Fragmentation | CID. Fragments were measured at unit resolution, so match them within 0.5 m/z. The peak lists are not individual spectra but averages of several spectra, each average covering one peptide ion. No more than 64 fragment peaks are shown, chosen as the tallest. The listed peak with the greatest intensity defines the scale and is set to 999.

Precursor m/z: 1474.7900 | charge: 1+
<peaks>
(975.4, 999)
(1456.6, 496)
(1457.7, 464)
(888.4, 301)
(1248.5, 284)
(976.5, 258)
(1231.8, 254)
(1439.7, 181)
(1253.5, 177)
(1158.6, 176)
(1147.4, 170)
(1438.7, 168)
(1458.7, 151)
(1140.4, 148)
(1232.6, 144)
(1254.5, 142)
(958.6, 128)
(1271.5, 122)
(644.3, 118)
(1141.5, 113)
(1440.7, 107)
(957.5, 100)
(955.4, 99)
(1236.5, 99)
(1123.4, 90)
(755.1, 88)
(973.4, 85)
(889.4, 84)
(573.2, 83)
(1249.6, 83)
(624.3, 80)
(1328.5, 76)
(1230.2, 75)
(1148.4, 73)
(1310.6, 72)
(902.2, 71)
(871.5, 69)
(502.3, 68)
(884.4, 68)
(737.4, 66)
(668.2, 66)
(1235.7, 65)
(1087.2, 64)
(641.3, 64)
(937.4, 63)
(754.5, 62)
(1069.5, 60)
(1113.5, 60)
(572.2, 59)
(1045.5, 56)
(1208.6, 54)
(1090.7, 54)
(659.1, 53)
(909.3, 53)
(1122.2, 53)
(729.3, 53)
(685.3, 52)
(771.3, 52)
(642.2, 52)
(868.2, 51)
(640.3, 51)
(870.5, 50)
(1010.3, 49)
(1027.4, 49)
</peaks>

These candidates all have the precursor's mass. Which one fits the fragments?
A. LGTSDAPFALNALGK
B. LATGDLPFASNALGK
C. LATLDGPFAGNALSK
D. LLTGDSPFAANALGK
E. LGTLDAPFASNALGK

Answer: D
Matched fragment ions of the b and y series: 7 for A, 7 for B, 2 for C, 14 for D and 9 for E.

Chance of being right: 0.99
Marked peaks: 573.2 [y6] | 644.3 [y7] | 888.4 [y9] | 889.4 [y9 M+1] | 955.4 [b10-18] | 957.5 [y10-18] | 973.4 [b10] | 975.4 [y10] | 976.5 [y10 M+1] | 1140.4 [b12-18] | 1141.5 [b12-18 M+1] | 1147.4 [y12] | 1148.4 [y12 M+1] | 1158.6 [b12] | 1248.5 [y13] | 1249.6 [y13 M+1] | 1253.5 [b13-18] | 1254.5 [b13-18 M+1] | 1271.5 [b13] | 1310.6 [b14-18] | 1456.6 [prec-18]